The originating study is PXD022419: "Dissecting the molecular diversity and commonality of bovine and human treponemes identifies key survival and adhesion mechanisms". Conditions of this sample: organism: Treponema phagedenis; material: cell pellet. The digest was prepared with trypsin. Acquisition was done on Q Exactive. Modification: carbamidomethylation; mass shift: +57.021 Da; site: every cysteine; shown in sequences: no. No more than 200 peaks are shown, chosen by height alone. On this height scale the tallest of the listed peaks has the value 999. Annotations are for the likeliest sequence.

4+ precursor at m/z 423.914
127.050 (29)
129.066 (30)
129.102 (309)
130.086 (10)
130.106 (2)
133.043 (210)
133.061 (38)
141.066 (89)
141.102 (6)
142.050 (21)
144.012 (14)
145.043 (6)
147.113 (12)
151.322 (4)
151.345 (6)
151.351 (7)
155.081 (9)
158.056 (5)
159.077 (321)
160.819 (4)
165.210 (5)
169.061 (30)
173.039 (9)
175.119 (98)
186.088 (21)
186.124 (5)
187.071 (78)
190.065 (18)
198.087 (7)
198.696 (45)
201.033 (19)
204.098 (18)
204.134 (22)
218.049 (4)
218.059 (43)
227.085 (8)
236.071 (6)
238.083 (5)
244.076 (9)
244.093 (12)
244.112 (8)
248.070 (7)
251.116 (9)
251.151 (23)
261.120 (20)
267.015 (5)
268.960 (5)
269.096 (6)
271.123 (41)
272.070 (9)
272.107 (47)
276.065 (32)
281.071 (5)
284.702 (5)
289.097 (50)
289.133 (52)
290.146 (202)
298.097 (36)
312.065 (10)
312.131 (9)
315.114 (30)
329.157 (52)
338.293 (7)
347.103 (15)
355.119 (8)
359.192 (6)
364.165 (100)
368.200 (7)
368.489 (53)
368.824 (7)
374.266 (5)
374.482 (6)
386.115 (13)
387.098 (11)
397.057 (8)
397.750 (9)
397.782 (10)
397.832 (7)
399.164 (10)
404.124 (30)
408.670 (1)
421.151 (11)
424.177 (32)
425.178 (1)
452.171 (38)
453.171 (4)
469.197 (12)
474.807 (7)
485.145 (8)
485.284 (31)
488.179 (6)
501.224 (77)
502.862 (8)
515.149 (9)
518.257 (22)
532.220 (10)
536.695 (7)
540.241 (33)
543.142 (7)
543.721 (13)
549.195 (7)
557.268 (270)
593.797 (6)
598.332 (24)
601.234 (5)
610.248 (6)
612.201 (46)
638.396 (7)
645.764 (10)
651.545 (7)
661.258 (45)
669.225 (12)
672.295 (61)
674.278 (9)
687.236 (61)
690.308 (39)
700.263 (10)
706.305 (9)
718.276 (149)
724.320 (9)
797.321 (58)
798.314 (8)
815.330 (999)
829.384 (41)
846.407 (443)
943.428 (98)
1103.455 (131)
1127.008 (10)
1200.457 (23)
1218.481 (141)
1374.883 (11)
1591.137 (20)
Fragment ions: y1 at 147.113; y2 at 204.134; y3 at 364.165; y4 at 501.224; y4++ at 251.116; y5 at 661.258; y6 at 718.276; y7 at 815.330; y8 at 943.428; y9 at 1103.455; y9+++ at 368.489; y10 at 1218.481; y13+++ at 502.862; b2 at 187.071; b3 at 347.103; b4 at 404.124; y1-H2O at 129.102; y1-NH3 at 130.086; y2-H2O at 186.124; y9-NH3++ at 543.721; y10-NH3++ at 601.234; b2-H2O at 169.061; b4-H2O at 386.115; a2 at 159.077; internal-GA at 129.066; internal-PG at 155.081; internal-CG-CO at 190.065; internal-CG at 218.059; internal-GAD at 244.093; internal-DC-CO at 248.070; internal-DC at 276.065; internal-ACG at 289.097; internal-CK at 289.133; internal-CH at 298.097; internal-PGC at 315.114; internal-GCH at 355.119; internal-PGCH at 452.171; internal-GCHC at 515.149; internal-PGCHC at 612.201; internal-PGCHCG at 669.225; imm C(cam) at 133.043; y1-H2O M+1 at 130.106; y9+++ M+1 at 368.824; internal-PGCH M+1 at 453.171
Likeliest peptide: DACGADCKPGCHCGK
Estimated confidence: 99%
Chemical formula: C63H101N23O24S4
Monoisotopic mass: 1691.6273 Da
Explained intensity: 59%
Bonds covered: 13 of 14
Protein match: Alanine--tRNA ligase (alaS, A0A0B7GYM9)
Neutral mass: 1691.627 Da
Order not shown by the fragments: D1-A2